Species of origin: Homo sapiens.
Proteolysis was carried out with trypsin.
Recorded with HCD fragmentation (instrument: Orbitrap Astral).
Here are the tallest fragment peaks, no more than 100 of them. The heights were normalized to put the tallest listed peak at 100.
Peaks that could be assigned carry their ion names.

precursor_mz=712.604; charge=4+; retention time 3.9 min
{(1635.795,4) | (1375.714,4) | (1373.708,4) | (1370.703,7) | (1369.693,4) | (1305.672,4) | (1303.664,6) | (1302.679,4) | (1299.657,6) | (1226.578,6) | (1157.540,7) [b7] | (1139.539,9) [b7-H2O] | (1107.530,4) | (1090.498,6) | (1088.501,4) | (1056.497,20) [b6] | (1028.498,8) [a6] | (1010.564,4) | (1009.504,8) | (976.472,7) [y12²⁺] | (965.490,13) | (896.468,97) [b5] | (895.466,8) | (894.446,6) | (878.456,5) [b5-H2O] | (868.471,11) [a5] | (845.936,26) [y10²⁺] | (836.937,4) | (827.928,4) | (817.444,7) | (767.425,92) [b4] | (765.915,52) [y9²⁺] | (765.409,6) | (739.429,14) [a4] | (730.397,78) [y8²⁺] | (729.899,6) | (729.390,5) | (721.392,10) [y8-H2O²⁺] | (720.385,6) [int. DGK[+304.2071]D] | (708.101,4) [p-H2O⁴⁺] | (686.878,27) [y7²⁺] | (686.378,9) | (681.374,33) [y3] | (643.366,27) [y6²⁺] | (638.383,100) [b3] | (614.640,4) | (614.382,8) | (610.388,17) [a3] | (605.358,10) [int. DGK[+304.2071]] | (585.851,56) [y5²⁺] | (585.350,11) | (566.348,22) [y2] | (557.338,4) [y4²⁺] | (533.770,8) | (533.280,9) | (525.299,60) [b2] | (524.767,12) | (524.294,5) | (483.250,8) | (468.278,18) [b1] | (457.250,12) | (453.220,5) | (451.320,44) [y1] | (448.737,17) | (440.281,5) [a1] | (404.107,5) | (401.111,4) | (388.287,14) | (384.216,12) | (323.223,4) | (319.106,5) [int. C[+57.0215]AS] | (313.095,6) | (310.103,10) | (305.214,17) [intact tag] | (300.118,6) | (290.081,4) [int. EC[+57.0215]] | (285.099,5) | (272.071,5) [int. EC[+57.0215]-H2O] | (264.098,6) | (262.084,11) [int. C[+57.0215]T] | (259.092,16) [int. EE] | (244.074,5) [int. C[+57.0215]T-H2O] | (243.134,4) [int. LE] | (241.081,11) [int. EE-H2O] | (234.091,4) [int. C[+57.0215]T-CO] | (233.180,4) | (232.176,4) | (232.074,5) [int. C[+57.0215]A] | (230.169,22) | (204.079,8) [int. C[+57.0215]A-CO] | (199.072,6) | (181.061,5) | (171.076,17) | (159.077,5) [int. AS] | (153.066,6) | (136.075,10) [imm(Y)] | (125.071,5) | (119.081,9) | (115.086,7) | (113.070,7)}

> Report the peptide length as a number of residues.
Residue count: 17.

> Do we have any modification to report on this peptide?
Yes, it is modified: a TMTpro tag on the N-terminus, carbamidomethylation on C6, carbamidomethylation on C8, a TMTpro tag on K14 and a TMTpro tag on K17.

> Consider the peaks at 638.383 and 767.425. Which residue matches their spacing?
The spacing comes out at 129.042. That corresponds to glutamate (E), residue mass 129.043.

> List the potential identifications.
[+304.2071]-YGLEEC[+57.0215]TC[+57.0215]ASSDGK[+304.2071]DDK[+304.2071], 0.99